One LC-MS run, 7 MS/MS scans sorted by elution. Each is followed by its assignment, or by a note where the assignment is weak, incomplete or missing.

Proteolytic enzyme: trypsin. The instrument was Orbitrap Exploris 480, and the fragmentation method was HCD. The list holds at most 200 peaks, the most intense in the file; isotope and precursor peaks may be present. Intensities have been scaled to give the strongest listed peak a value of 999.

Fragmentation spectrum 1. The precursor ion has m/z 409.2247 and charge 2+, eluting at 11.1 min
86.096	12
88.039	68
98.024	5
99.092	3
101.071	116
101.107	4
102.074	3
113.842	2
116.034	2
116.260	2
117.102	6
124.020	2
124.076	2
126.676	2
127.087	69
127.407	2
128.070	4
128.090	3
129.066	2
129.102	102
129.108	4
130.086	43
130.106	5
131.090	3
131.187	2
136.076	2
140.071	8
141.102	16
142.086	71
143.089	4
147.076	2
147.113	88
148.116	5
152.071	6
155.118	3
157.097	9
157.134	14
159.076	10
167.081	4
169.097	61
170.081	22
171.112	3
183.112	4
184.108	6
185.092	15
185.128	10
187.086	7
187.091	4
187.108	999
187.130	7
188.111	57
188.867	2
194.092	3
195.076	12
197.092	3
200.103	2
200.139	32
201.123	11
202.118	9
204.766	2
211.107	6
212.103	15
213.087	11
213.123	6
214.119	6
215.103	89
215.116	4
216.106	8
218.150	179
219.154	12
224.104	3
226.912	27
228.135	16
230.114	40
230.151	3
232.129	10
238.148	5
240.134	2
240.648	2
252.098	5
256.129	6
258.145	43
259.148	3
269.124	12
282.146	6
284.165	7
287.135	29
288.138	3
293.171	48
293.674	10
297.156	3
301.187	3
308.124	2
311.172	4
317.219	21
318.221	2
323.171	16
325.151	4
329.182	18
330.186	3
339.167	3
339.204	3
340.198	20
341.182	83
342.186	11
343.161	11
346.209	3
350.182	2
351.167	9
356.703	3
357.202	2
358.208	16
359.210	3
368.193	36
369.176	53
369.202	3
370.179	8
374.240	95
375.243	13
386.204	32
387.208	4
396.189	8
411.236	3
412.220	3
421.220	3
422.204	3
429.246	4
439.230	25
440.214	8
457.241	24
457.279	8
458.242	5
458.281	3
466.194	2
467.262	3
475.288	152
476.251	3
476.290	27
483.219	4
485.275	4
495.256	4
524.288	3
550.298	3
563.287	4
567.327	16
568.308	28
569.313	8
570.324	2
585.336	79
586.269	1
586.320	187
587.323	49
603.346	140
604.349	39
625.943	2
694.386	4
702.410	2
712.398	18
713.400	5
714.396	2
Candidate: DVQTGVAK 98%
Matched intensity: 75% | Measured neutral mass: 816.435 Da
Assignments: 88.039: a1+, 101.071: imm Q, 101.107: imm K, 102.074: imm Q 13C, 129.102: y1-H2O+, 130.086: y1-NH3+, 130.106: y1-H2O+ 13C, 131.090: y1-NH3+ 13C, 147.113: y1+, 148.116: y1+ 13C, 157.097: int GV, 159.076: int TG, 171.112: int VA, 187.108: a2+, 188.111: a2+ 13C, 197.092: b2-H2O+, 200.139: y2-H2O+, 201.123: y2-NH3+, 202.118: int QT-CO, 212.103: int QT-H2O, 215.103: b2+, 216.106: b2+ 13C, 218.150: y2+, 219.154: y2+ 13C, 228.135: int VQ, 230.114: int QT, 238.148: y5++, 240.134: int TGV-H2O, 258.145: int TGV, 259.148: int TGV 13C, 269.124: int QTG-H2O, 287.135: int QTG, 288.138: int QTG 13C, 293.171: y6-H2O++, 293.674: y6-H2O++ 13C, 311.172: int VQT-H2O, 317.219: y3+, 318.221: y3+ 13C, 325.151: b3-H2O+, 329.182: int VQT, 330.186: int VQT 13C, 343.161: b3+, 374.240: y4+, 375.243: y4+ 13C, 386.204: int VQTG, 387.208: int VQTG 13C, 457.279: y5-H2O+, 458.281: y5-H2O+ 13C, 475.288: y5+, 476.290: y5+ 13C, 483.219: b5-H2O+, 585.336: y6-H2O+, 586.320: y6-NH3+, 587.323: y6-NH3+ 13C, 603.346: y6+, 604.349: y6+ 13C, 702.410: y7+

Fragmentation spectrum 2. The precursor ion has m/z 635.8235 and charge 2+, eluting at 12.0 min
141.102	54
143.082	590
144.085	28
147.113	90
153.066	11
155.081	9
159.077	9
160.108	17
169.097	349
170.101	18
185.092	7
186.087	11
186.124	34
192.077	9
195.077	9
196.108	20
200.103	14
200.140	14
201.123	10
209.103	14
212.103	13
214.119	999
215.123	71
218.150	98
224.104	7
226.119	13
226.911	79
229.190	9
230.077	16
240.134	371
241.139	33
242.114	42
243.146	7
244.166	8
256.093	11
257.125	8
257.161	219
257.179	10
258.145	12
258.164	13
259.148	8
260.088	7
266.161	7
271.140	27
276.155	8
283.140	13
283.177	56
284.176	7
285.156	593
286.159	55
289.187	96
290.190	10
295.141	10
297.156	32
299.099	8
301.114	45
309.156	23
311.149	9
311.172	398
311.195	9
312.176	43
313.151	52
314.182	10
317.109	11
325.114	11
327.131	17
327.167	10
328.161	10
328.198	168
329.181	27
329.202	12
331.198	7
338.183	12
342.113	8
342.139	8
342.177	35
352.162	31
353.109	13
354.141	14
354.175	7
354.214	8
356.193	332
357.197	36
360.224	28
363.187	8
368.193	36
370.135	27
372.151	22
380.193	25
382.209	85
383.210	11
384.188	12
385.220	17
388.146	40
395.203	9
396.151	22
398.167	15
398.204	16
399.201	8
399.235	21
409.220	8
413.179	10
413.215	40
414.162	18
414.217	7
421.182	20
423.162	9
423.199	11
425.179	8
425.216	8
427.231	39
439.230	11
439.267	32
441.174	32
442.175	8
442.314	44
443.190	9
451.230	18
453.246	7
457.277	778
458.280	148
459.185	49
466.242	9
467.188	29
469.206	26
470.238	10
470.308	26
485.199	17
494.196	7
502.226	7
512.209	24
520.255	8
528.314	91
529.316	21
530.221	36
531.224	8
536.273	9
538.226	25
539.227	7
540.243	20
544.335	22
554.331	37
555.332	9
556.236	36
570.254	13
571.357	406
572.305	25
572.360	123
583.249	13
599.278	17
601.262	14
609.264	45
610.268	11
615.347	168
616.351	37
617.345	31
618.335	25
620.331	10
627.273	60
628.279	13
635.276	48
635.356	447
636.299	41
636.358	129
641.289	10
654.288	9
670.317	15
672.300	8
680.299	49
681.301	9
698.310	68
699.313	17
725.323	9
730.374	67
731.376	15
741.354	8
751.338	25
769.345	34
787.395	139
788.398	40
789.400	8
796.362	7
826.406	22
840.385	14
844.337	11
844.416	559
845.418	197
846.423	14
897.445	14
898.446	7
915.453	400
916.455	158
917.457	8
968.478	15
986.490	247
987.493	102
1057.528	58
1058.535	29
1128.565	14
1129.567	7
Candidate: AAAAAATPTSEPGR 85%
Matched intensity: 43% | Measured neutral mass: 1269.632 Da
Assignments: 143.082: b2+, 144.085: b2+ 13C, 155.081: int PG, 186.124: a3+, 196.108: b3-H2O+, 214.119: b3+, 215.123: b3+ 13C, 257.161: a4+, 258.164: a4+ 13C, 285.156: b4+, 286.159: b4+ 13C, 328.198: a5+, 329.202: a5+ 13C, 338.183: b5-H2O+, 356.193: b5+, 357.197: b5+ 13C, 363.187: y7-H2O++, 399.235: a6+, 409.220: b6-H2O+, 427.231: b6+, 826.406: y8-H2O+, 844.416: y8+, 845.418: y8+ 13C, 846.423: y8+ 13C2, 897.445: y9-H2O+, 898.446: y9-H2O+ 13C, 915.453: y9+, 916.455: y9+ 13C, 917.457: y9+ 13C2, 968.478: y10-H2O+, 986.490: y10+, 987.493: y10+ 13C, 1057.528: y11+, 1058.535: y11+ 13C, 1128.565: y12+, 1129.567: y12+ 13C

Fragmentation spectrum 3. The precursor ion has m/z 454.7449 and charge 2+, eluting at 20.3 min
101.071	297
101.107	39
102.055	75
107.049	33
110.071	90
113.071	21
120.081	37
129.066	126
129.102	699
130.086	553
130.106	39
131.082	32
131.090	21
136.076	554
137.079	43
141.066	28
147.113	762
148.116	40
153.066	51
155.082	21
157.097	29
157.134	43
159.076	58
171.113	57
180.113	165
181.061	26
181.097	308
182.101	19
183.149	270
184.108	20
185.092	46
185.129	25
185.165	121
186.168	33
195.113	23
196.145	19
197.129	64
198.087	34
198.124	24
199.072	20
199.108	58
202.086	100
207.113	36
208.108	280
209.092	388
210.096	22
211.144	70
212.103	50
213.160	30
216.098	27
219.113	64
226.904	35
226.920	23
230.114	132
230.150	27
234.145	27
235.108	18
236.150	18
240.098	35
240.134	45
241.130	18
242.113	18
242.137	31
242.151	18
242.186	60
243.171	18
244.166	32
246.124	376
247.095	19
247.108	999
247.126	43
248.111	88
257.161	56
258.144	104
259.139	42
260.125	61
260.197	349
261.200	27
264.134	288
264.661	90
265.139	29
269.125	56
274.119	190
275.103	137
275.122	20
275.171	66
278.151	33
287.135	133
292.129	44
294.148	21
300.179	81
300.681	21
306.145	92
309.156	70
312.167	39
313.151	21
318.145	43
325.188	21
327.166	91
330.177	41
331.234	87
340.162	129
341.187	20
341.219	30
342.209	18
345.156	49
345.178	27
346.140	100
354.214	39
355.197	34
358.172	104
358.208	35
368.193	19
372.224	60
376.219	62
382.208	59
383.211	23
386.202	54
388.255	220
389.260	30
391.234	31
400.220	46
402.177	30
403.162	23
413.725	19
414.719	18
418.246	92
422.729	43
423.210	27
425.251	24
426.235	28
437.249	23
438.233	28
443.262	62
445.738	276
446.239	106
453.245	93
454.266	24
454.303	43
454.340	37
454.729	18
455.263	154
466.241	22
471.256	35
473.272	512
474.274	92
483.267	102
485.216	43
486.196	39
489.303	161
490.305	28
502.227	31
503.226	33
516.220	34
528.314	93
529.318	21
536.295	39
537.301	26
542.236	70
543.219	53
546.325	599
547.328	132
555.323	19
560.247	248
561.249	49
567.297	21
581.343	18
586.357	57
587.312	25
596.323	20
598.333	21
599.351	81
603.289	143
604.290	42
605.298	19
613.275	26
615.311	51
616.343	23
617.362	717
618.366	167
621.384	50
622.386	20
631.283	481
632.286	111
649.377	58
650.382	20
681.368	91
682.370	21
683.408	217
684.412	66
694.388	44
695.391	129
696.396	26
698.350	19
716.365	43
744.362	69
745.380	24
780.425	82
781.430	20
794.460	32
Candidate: QYAGTGALK 99%
Matched intensity: 50% | Measured neutral mass: 907.475 Da
Assignments: 101.071: a1+, 101.107: imm K, 129.066: int AG, 129.102: y1-H2O+, 130.086: y1-NH3+, 130.106: y1-H2O+ 13C, 131.082: int GT-CO, 131.090: y1-NH3+ 13C, 136.076: imm Y, 137.079: imm Y 13C, 141.066: int GT-H2O, 147.113: y1+, 148.116: y1+ 13C, 157.134: int AL-CO, 159.076: int GT, 185.129: int AL, 198.087: int GTG-H2O, 207.113: int YA-CO, 212.103: int AGT-H2O, 216.098: int GTG, 230.114: int AGT, 235.108: int YA, 236.150: y5-H2O++, 242.151: int GAL, 242.186: y2-H2O+, 243.171: y2-NH3+, 260.197: y2+, 261.200: y2+ 13C, 264.134: a2+, 264.661: y6-H2O++, 265.139: a2+ 13C, 274.119: b2-H2O+, 275.103: b2-NH3+, 275.122: b2-H2O+ 13C, 287.135: int AGTG, 292.129: b2+, 300.179: y7-H2O++, 300.681: y7-H2O++ 13C, 331.234: y3+, 345.156: b3-H2O+, 346.140: b3-NH3+, 388.255: y4+, 389.260: y4+ 13C, 402.177: b4-H2O+, 403.162: b4-NH3+, 445.738: precursor-H2O++, 446.239: precursor-H2O++ 13C, 489.303: y5+, 490.305: y5+ 13C, 503.226: b5-H2O+, 528.314: y6-H2O+, 529.318: y6-H2O+ 13C, 546.325: y6+, 547.328: y6+ 13C, 560.247: b6-H2O+, 561.249: b6-H2O+ 13C, 599.351: y7-H2O+, 617.362: y7+, 618.366: y7+ 13C, 631.283: b7-H2O+, 632.286: b7-H2O+ 13C, 744.362: b8-H2O+, 780.425: y8+, 781.430: y8+ 13C

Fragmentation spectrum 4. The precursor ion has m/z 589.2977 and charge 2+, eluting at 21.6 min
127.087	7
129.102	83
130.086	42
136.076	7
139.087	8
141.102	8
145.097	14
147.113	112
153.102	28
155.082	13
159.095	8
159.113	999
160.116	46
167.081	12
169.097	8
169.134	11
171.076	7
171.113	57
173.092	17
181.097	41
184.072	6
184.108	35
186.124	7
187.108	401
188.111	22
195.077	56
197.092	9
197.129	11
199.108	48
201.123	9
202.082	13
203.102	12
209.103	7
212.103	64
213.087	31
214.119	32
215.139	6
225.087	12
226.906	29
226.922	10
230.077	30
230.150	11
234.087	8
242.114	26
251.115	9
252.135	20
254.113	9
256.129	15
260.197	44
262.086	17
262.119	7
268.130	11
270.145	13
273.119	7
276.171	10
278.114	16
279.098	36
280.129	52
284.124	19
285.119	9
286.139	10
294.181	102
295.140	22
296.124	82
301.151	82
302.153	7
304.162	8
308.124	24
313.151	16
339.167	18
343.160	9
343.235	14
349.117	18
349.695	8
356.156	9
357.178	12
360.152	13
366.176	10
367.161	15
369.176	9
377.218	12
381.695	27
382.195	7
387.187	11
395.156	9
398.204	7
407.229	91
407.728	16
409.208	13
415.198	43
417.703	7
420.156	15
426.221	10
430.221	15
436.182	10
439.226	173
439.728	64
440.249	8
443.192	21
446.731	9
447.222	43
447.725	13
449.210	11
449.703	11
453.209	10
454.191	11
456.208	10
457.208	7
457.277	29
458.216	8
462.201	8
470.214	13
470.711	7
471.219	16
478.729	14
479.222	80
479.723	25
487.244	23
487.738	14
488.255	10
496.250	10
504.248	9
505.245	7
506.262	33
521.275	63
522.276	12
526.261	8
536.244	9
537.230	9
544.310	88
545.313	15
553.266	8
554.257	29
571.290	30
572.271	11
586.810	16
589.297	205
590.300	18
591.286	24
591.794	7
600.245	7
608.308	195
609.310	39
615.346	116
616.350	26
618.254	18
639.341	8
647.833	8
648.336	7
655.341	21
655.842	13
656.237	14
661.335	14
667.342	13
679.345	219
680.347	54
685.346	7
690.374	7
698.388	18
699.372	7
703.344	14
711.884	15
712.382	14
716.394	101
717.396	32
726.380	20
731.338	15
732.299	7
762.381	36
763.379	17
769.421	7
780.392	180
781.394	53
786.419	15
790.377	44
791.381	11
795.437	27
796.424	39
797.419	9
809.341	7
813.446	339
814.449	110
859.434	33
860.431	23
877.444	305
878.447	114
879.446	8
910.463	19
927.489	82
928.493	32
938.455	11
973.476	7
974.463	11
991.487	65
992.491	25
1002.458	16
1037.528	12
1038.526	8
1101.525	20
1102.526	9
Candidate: SVNPTASNM[+15.9949]LK 99%
Matched intensity: 74% | Measured neutral mass: 1176.581 Da
Assignments: 129.102: y1-H2O+, 130.086: y1-NH3+, 145.097: int TA-CO, 147.113: y1+, 155.082: int TA-H2O, 159.113: a2+, 160.116: a2+ 13C, 169.097: b2-H2O+, 171.113: int PT-CO, 173.092: int TA, 181.097: int PT-H2O, 184.072: int SN-H2O, 184.108: int NP-CO, 186.124: int VN-CO, 187.108: b2+, 188.111: b2+ 13C, 199.108: int PT, 202.082: int SN, 212.103: int NP, 214.119: int VN, 252.135: int PTA-H2O, 260.197: y2+, 262.086: int NM[+15.9949], 270.145: int PTA, 273.119: int ASN, 284.124: b3-NH3+, 295.140: int NPT-H2O, 301.151: b3+, 302.153: b3+ 13C, 313.151: int NPT, 343.235: y3-CH4SO+, 349.117: int SNM[+15.9949], 357.178: int PTAS, 381.695: y7-H2O++, 382.195: y7-H2O++ 13C, 398.204: b4+, 407.229: y3+, 420.156: int ASNM[+15.9949], 430.221: y8-H2O++, 439.226: y8++, 439.728: y8++ 13C, 457.277: y4-CH4SO+, 462.201: int SNM[+15.9949]L, 471.219: int PTASN, 487.244: y9-H2O++, 487.738: y9-NH3++, 496.250: y9++, 504.248: y4-NH3+, 521.275: y4+, 522.276: y4+ 13C, 544.310: y5-CH4SO+, 545.313: y5-CH4SO+ 13C, 553.266: b6-NH3+, 589.297: precursor++, 591.286: y5-NH3+, 608.308: y5+, 609.310: y5+ 13C, 615.346: y6-CH4SO+, 616.350: y6-CH4SO+ 13C, 618.254: int PTASNM[+15.9949], 661.335: y6-H2O+, 679.345: y6+, 680.347: y6+ 13C, 716.394: y7-CH4SO+, 717.396: y7-CH4SO+ 13C, 762.381: y7-H2O+, 763.379: y7-H2O+ 13C, 780.392: y7+, 781.394: y7+ 13C, 813.446: y8-CH4SO+, 814.449: y8-CH4SO+ 13C, 859.434: y8-H2O+, 860.431: y8-H2O+ 13C, 877.444: y8+, 878.447: y8+ 13C, 879.446: y8+ 13C2, 927.489: y9-CH4SO+, 928.493: y9-CH4SO+ 13C, 973.476: y9-H2O+, 974.463: y9-NH3+, 991.487: y9+, 992.491: y9+ 13C

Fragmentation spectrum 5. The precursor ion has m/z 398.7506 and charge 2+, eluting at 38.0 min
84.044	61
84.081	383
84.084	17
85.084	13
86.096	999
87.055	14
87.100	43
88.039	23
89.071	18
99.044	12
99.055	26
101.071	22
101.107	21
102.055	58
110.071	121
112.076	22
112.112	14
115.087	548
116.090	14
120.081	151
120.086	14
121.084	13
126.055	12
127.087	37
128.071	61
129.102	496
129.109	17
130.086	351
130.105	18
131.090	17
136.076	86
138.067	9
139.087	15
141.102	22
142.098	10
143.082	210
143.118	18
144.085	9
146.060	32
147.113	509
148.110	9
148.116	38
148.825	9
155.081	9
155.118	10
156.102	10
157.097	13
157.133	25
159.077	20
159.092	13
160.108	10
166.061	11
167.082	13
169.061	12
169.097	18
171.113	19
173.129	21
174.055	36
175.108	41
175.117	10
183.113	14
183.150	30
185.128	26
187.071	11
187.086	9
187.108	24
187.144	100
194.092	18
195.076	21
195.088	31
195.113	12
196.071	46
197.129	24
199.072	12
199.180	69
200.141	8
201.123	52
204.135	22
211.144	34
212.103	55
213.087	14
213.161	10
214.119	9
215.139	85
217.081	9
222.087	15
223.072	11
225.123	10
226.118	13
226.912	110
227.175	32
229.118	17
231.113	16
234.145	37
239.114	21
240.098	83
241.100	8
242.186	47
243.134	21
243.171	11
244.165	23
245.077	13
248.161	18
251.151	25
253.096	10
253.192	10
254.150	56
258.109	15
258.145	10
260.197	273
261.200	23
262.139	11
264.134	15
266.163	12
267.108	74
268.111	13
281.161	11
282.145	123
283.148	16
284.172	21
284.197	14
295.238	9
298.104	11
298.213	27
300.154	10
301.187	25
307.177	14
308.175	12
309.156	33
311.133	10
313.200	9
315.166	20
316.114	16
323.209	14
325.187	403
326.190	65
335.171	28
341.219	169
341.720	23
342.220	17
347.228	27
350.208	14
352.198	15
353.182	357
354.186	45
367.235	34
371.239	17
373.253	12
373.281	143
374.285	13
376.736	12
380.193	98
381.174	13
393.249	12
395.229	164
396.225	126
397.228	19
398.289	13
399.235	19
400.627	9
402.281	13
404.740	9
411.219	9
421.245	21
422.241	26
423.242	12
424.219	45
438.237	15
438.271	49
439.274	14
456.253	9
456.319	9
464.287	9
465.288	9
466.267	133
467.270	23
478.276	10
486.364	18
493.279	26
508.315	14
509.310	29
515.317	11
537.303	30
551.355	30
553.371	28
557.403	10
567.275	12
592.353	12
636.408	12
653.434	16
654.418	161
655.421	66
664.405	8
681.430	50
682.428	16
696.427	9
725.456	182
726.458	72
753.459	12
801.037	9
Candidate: [-17.0265]-QQALLLK 30%; or [-17.0265]-QQAILIK 30%
Measured neutral mass: 795.487 Da
Assignments under the best match: 84.044: a1+, 84.081: imm K-NH3, 85.084: imm K-NH3 13C, 86.096: imm L/I, 87.100: imm L/I 13C, 101.071: imm Q, 101.107: imm K, 129.102: y1-H2O+, 130.086: y1-NH3+, 130.105: y1-H2O+ 13C, 131.090: y1-NH3+ 13C, 147.113: y1+, 148.116: y1+ 13C, 212.103: a2+, 222.087: b2-H2O+, 223.072: b2-NH3+, 240.098: b2+, 241.100: b2+ 13C, 242.186: y2-H2O+, 243.171: y2-NH3+, 260.197: y2+, 261.200: y2+ 13C, 298.213: int ALL, 311.133: b3+, 373.281: y3+, 374.285: y3+ 13C, 396.225: a4+, 397.228: a4+ 13C, 424.219: b4+, 486.364: y4+, 509.310: a5+, 537.303: b5+, 557.403: y5+

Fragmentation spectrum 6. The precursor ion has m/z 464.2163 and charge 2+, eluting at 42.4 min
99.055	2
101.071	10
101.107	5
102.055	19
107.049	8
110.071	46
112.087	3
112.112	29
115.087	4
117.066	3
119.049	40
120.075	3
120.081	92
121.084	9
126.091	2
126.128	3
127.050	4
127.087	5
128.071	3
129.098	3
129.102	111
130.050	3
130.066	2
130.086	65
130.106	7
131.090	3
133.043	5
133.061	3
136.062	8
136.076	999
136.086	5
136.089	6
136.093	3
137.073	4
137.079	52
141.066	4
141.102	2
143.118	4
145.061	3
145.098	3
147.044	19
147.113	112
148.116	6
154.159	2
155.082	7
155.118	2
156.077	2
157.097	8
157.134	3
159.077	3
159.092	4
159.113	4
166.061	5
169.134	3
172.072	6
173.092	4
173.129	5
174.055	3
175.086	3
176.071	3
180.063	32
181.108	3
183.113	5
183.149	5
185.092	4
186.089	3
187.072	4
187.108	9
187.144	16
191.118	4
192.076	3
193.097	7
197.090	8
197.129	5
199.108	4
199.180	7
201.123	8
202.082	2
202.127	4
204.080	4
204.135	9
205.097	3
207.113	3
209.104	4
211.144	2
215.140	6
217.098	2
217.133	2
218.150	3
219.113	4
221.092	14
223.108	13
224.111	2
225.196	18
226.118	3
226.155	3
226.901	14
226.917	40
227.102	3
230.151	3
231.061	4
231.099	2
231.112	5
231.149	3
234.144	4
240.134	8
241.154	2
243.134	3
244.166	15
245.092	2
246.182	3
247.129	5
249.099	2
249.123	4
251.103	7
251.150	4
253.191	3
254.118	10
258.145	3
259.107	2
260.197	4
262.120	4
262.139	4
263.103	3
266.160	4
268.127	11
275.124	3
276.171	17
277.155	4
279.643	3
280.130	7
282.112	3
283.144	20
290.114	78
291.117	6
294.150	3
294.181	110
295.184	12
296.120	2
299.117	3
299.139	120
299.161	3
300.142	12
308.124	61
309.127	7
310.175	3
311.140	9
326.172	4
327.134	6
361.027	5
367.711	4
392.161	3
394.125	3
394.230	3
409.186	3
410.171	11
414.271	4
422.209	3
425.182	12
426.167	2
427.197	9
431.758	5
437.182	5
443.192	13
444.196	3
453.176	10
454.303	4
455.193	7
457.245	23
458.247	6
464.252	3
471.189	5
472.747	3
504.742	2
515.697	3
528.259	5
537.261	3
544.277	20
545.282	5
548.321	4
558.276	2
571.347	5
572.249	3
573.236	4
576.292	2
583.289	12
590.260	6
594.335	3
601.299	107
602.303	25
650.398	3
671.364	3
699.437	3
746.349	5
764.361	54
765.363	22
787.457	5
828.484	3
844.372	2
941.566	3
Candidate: YYGSYFK 98%
Matched intensity: 71% | Measured neutral mass: 926.418 Da
Assignments: 101.107: imm K, 117.066: int GS-CO, 120.081: imm F, 121.084: imm F 13C, 127.050: int GS-H2O, 129.102: y1-H2O+, 130.086: y1-NH3+, 131.090: y1-NH3+ 13C, 136.076: imm Y, 145.061: int GS, 147.113: y1+, 148.116: y1+ 13C, 193.097: int YG-CO, 221.092: int YG, 223.108: int SY-CO, 224.111: int SY-CO 13C, 251.103: int SY, 276.171: y2-H2O+, 277.155: y2-NH3+, 283.144: int YF-CO, 290.114: int YGS-H2O, 291.117: int YGS-H2O 13C, 294.181: y2+, 295.184: y2+ 13C, 299.139: a2+, 300.142: a2+ 13C, 308.124: int YGS, 309.127: int YGS 13C, 311.140: int YF, 327.134: b2+, 443.192: a4+, 444.196: a4+ 13C, 453.176: b4-H2O+, 455.193: int GSYF, 457.245: y3+, 458.247: y3+ 13C, 471.189: b4+, 544.277: y4+, 545.282: y4+ 13C, 583.289: y5-H2O+, 601.299: y5+, 602.303: y5+ 13C, 746.349: y6-H2O+, 764.361: y6+, 765.363: y6+ 13C

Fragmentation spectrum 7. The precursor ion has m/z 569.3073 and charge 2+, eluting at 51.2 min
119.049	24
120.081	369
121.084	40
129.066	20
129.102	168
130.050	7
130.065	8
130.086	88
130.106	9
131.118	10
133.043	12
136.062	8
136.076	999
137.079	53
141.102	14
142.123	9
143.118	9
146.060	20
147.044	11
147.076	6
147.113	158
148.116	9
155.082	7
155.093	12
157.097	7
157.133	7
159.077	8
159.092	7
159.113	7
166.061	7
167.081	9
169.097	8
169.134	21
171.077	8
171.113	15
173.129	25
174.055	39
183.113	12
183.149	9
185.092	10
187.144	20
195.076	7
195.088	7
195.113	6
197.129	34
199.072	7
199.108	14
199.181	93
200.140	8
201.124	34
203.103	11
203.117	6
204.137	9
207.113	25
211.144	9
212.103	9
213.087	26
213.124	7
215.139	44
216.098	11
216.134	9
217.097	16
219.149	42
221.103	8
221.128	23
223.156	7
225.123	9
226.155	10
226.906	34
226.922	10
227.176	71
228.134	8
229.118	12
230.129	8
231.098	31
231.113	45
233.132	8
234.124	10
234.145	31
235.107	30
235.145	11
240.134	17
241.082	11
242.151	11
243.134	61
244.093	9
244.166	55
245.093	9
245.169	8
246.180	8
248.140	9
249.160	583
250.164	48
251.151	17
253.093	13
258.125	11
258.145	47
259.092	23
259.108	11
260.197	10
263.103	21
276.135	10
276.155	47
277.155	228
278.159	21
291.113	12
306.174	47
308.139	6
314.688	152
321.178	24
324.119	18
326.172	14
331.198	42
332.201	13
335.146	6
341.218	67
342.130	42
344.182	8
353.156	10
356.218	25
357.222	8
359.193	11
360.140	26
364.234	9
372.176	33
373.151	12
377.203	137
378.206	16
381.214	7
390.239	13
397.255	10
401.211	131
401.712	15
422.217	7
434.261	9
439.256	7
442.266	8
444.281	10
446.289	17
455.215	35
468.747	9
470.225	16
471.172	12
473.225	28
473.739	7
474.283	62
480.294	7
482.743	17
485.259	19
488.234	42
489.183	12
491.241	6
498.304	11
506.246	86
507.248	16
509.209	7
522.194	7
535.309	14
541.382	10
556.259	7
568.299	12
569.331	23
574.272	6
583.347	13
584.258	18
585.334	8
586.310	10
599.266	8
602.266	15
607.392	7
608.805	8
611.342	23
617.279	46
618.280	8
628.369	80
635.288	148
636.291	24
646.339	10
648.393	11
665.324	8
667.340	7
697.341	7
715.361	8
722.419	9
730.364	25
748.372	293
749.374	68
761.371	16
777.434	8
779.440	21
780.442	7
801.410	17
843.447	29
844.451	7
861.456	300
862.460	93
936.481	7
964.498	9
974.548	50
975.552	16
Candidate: YLLLEETEK 99%
Matched intensity: 61% | Measured neutral mass: 1136.600 Da
Assignments: 129.102: y1-H2O+, 130.086: y1-NH3+, 136.076: imm Y, 137.079: imm Y 13C, 147.113: y1+, 148.116: y1+ 13C, 199.181: int LL-CO, 203.103: int ET-CO, 213.087: int ET-H2O, 215.139: int LE-CO, 225.123: int LE-H2O, 227.176: int LL, 231.098: int ET, 241.082: int EE-H2O, 243.134: int LE, 249.160: a2+, 250.164: a2+ 13C, 258.145: y2-H2O+, 259.092: int EE, 276.155: y2+, 277.155: b2+, 278.159: b2+ 13C, 342.130: int EET-H2O, 356.218: int LLE, 357.222: int LLE 13C, 359.193: y3-H2O+, 360.140: int EET, 372.176: int LEE, 377.203: y3+, 378.206: y3+ 13C, 390.239: b3+, 473.225: int LEET, 485.259: int LLEE, 488.234: y4-H2O+, 489.183: int EETE, 506.246: y4+, 507.248: y4+ 13C, 617.279: y5-H2O+, 618.280: y5-H2O+ 13C, 635.288: y5+, 636.291: y5+ 13C, 730.364: y6-H2O+, 748.372: y6+, 749.374: y6+ 13C, 843.447: y7-H2O+, 844.451: y7-H2O+ 13C, 861.456: y7+, 862.460: y7+ 13C, 974.548: y8+, 975.552: y8+ 13C